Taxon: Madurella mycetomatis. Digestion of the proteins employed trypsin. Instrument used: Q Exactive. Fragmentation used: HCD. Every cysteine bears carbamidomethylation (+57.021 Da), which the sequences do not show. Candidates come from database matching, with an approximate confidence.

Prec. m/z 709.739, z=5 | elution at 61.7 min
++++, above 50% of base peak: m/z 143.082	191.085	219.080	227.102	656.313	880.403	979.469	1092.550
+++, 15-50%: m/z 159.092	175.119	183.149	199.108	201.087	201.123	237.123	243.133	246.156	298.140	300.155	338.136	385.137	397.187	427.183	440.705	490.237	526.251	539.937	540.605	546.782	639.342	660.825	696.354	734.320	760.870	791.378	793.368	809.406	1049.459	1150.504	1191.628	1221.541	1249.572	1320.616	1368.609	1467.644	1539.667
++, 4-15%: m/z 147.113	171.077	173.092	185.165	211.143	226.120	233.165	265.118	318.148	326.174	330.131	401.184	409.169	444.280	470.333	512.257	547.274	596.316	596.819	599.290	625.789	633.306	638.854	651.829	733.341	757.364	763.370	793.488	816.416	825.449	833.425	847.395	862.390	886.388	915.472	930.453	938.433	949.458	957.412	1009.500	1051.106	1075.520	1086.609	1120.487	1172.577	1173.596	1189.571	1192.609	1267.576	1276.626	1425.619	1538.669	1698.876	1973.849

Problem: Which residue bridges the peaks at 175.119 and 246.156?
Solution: The two peaks differ by 71.037; this matches alanine (A), residue mass 71.037.

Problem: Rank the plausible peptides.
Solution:
1. SMVTYEQIERDDAFLEPEAEVIVSHGSHEAR, 99%

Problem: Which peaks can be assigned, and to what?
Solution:
| m/z | ion |
|---|---|
| 880.40 | y8 |
| 979.47 | y9 |
| 656.31 | y6 |
| 191.09 | a2 |
| 1092.55 | y10 |
| 227.10 | internal-EP |
| 219.08 | b2 |
| 793.37 | y7 |
| 809.41 | y15^2 |
| 199.11 | internal-EP-CO |
| 427.18 | internal-EPEA |
| 696.35 | y13^2 |
| 298.14 | internal-PEA |
| 526.25 | internal-PEAEV |
| 246.16 | y2 |
| 175.12 | y1 |
| 300.16 | internal-AEV |
| 1467.64 | b12 |
| 440.71 | y8^2 |
| 237.12 | internal-TY-CO |
| 490.24 | y9^2 |
| 397.19 | y7^2 |
| 539.94 | y15^3 |
| 201.09 | internal-EA |
| 201.12 | internal-VT |
| 734.32 | b12^2 |
| 760.87 | y14^2 |
| 243.13 | internal-IE |
| 1539.67 | b13+i |
| 546.78 | y10^2 |
| 1191.63 | y11 |
| 330.13 | internal-EAE |
| 318.15 | b3 |
| 265.12 | internal-TY |
| 1538.67 | b13 |
| 596.82 | y11^2+i |
| 512.26 | y4 |
| 599.29 | y5 |
| 930.45 | y17^2 |
| 1173.60 | y11-H2O |
| 651.83 | y12-H2O^2 |
| 596.32 | y11^2 |
| 401.18 | b4-H2O |
| 862.39 | y8-H2O |
| 173.09 | internal-EA-CO |
| 1075.52 | y10-NH3 |